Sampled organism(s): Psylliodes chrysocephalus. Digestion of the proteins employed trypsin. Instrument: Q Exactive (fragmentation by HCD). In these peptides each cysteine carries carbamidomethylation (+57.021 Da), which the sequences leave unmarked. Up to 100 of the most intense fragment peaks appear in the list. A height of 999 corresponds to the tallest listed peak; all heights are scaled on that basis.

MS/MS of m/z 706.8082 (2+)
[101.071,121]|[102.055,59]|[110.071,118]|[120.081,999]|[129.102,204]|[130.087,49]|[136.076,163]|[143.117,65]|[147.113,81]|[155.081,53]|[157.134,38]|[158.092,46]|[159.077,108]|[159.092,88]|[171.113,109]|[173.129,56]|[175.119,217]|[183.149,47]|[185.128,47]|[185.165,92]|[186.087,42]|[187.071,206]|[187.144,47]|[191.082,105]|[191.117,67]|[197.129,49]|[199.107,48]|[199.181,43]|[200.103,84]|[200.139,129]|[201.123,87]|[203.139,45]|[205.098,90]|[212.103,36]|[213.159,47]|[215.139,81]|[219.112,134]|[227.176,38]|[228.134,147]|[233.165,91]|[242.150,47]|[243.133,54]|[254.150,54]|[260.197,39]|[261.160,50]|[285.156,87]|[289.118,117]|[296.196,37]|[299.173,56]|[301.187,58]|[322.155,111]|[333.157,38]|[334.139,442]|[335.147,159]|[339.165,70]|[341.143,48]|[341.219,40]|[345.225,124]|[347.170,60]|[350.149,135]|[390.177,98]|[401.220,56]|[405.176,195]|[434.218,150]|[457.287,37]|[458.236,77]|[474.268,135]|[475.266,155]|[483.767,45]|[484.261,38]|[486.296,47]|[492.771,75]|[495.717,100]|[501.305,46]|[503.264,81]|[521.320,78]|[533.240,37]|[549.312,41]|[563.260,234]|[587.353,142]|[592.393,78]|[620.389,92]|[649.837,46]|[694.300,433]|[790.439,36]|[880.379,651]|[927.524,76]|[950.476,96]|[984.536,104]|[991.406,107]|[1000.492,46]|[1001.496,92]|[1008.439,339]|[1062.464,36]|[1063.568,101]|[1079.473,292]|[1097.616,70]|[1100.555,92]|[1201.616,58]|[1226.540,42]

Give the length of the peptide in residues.
Number of residues: 11.

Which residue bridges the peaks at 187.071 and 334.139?
With a residue mass of 147.068, phenylalanine (F) matches the gap of 147.068.

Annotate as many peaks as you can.
101.071 (Q immonium); 102.055 (E immonium); 120.081 (F immonium); 158.092 (y1-17); 159.077 (a2); 159.092 (W immonium); 175.119 (y1); 187.071 (b2); 191.117 (AF-28 internal); 200.103 (AQ internal); 219.112 (AF internal); 334.139 (b3); 335.147 (y2); 347.170 (FAQ internal); 405.176 (b4); 434.218 (y3); 495.717 (y7-18^2); 533.240 (b5); 563.260 (y4); 694.300 (y5); 880.379 (y6); 991.406 (y7-17); 1008.439 (y7); 1079.473 (y8); 1226.540 (y9)

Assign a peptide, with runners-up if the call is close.
DAFAQWMEVCR
Est. probability: 0.99
Other contenders: none close